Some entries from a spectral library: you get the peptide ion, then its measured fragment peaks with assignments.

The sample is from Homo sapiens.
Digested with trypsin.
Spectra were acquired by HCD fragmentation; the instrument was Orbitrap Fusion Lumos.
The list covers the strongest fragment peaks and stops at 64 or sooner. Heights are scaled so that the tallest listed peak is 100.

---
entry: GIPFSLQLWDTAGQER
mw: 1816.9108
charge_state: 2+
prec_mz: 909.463
peak_mz: [110.071, 120.081, 129.102, 136.075, 175.119, 178.286, 185.092, 197.128, 201.123, 203.102, 215.139, 217.133, 226.118, 228.134, 242.150, 245.128, 298.176, 300.119, 318.129, 332.160, 334.139, 340.186, 403.219, 412.218, 463.182, 489.239, 513.312, 518.261, 560.275, 573.302, 600.345, 603.346, 650.333, 661.325, 686.389, 693.894, 694.395, 713.431, 714.430, 776.353, 824.409, 826.513, 845.454, 962.432, 1014.525, 1022.510, 1039.521, 1046.596, 1047.605, 1075.516, 1091.540, 1092.541, 1101.534, 1175.627, 1176.643, 1186.576, 1192.601, 1203.577, 1205.578, 1316.661, 1385.776, 1386.780, 1403.692, 1647.822]
rel: [9, 19, 16, 23, 19, 14, 11, 15, 12, 8, 8, 20, 14, 9, 8, 12, 9, 22, 44, 18, 12, 8, 11, 12, 12, 8, 12, 9, 10, 16, 18, 8, 9, 17, 10, 9, 10, 10, 10, 24, 25, 11, 9, 58, 9, 8, 9, 15, 22, 49, 8, 14, 15, 8, 23, 8, 9, 22, 15, 13, 20, 100, 22, 9]
ann: [null, "immonium F", null, null, "y1", null, null, null, null, null, null, null, null, null, null, null, null, null, null, "PFS internal", null, null, null, null, null, "y4", null, null, "y5", "PFSLQ internal", null, null, null, "y6", "PFSLQL internal", null, null, null, null, "y7", "y14++", null, null, "y8", null, null, null, null, null, "y9", null, null, null, null, null, null, null, "y10", null, "y11", null, null, "y12", "y14"]
Probability correct: 99%

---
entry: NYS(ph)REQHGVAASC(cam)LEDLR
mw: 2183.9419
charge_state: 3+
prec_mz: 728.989
peak_mz: [110.071, 129.102, 136.076, 147.112, 175.119, 178.282, 250.119, 288.203, 426.691, 435.203, 449.202, 463.714, 469.198, 477.712, 477.751, 498.191, 504.244, 504.735, 513.248, 518.189, 518.241, 518.733, 526.700, 527.246, 527.286, 532.272, 554.249, 562.236, 562.764, 576.235, 598.284, 603.959, 611.753, 625.259, 632.220, 632.278, 632.795, 645.356, 658.316, 664.324, 684.982, 690.324, 690.654, 696.328, 702.332, 721.817, 723.315, 760.336, 761.842, 805.386, 858.311, 870.921, 891.877, 892.417, 897.395, 900.390, 905.429, 949.378, 954.421, 963.455, 1034.491, 1133.560, 1190.581, 1220.625]
rel: [8, 3, 3, 3, 8, 13, 3, 48, 4, 15, 12, 5, 7, 50, 3, 3, 3, 3, 18, 3, 3, 2, 13, 35, 3, 6, 4, 7, 25, 7, 10, 3, 7, 3, 2, 4, 4, 8, 4, 7, 4, 8, 18, 100, 5, 3, 6, 12, 3, 11, 3, 4, 5, 30, 7, 24, 4, 5, 3, 32, 57, 14, 24, 5]
ann: ["immonium H", null, "immonium Y", null, "y1", null, "a2", "y2", null, null, "b7-H3PO4++", null, null, "b8-H3PO4++", null, "b7++", null, null, null, "b8-NH3++", null, null, "b8++", "b9-H3PO4++", null, "y4", null, null, "b10-H3PO4++", "b9++", "b11-H3PO4++", null, "b10++", null, null, "b5-H3PO4", null, "y5", null, "y12++", null, null, null, "precursor-H3PO4+++", null, "b13-H3PO4++", "precursor-NH3+++", "b6-H3PO4", null, "y6", "b6", "y15++", null, "y7", "b7-H3PO4", "b16-H3PO4++", "y16-H3PO4++", "b16++", "y16++", "y8", "y9", "y10", "y11", null]
Probability correct: 99%